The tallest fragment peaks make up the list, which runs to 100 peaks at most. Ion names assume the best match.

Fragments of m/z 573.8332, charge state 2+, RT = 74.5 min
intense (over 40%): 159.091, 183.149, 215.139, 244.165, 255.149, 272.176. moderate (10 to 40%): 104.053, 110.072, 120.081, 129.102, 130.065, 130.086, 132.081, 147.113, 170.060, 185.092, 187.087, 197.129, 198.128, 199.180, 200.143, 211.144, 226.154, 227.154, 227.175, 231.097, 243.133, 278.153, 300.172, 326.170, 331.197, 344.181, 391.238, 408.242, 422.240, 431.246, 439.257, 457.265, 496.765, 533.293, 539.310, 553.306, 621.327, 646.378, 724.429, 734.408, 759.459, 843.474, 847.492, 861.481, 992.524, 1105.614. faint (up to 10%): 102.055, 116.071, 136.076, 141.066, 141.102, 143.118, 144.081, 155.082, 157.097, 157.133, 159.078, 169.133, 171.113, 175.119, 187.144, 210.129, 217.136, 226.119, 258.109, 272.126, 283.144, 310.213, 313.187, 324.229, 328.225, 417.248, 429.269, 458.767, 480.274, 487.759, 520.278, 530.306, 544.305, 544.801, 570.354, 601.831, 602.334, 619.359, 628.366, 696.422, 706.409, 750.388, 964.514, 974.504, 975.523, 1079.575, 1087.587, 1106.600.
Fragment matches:
- 272.176: a_2
- 159.091: W immonium
- 129.102: y_1-H2O
- 104.053: M immonium
- 147.113: y_1
- 344.181: int. ITE
- 457.265: int. IITE
- 278.153: y_2
- 847.492: y_7
- 326.170: int. ITE-H2O
- 391.238: y_3
- 130.086: y_1-NH3
- 621.327: y_5
- 300.172: b_2
- 734.408: y_6
- 310.213: int. IIT-H2O
- 520.278: y_4
- 102.055: E immonium
- 328.225: int. IIT
Putative peptide: WIIITELMK, probability 99%
Modified residues: none; Formula: C55H91N11O13S; Bond coverage: 7 of 8; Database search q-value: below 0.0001

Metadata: Source species: Mus musculus. Sample details: strain: C57BL/6J; material: hippocampus; time: 7 days after status epilepticus induction. Protease for the digest: trypsin. The mass spectrometer was Q Exactive.